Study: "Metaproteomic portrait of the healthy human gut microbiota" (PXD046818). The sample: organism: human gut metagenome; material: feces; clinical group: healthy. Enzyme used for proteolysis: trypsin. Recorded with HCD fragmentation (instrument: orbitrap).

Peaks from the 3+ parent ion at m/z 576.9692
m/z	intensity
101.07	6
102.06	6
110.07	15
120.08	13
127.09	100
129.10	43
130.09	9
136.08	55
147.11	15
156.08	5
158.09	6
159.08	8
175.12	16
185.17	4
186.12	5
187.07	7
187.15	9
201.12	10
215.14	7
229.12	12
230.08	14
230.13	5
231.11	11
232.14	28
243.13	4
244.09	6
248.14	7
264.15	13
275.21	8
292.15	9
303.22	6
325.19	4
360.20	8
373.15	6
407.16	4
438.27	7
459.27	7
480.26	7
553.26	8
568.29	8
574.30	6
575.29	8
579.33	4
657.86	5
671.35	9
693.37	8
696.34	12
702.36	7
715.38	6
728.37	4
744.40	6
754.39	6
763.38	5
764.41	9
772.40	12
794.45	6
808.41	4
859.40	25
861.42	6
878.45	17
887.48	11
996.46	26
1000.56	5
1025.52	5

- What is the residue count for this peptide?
  14 residues.

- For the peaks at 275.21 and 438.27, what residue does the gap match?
  The gap comes to 163.06. The residue that fits is tyrosine (Y), residue mass 163.06.

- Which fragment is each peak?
  y1 147.11, y2 275.21, y3 438.27, y6 794.45, b2 215.14, b3++ 186.12, b6 671.35, b7 772.40, y1-H2O 129.10, y1-NH3 130.09, b7-H2O 754.39, a2 187.15, a7 744.40, internal YNE 407.16, imm E 102.06, imm Y 136.08

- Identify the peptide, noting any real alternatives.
  1. TLRENGTYNEIYKK	0.99

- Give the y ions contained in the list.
  y1, y2, y3 and y6.